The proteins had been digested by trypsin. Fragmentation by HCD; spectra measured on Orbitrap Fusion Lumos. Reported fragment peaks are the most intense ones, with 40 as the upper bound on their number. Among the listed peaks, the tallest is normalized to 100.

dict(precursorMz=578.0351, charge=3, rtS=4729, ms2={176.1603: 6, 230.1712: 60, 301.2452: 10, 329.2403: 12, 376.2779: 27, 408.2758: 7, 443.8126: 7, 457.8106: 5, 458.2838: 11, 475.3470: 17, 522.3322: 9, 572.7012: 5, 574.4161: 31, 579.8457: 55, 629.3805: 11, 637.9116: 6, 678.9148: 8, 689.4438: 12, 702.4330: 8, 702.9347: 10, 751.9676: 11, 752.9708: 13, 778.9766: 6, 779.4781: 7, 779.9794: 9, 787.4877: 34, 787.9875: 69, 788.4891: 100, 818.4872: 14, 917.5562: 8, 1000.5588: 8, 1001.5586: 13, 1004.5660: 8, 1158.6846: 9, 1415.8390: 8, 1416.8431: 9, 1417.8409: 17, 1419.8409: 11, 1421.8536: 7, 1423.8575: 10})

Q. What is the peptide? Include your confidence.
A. [TMT6plex]-VEK[TMT6plex]VEDVVK[TMT6plex] (high, 99%)

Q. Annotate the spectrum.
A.
cleaved tag	230.1712
a1	301.2452
b1	329.2403
y1	376.2779
b3^2+	408.2758
b4^2+	457.8106
b2	458.2838
y2	475.3470
b5^2+	522.3322
y3	574.4161
b6^2+	579.8457
b7^2+	629.3805
y7^2+	637.9116
b8^2+	678.9148
y4	689.4438
y8^2+	702.4330
y8^2+ iso1	702.9347
y5	818.4872
y6	917.5562
b6	1158.6846

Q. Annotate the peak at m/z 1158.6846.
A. mz=1158.6846; ion=b6; description=the first 6 residues (VEKVED), charge 1+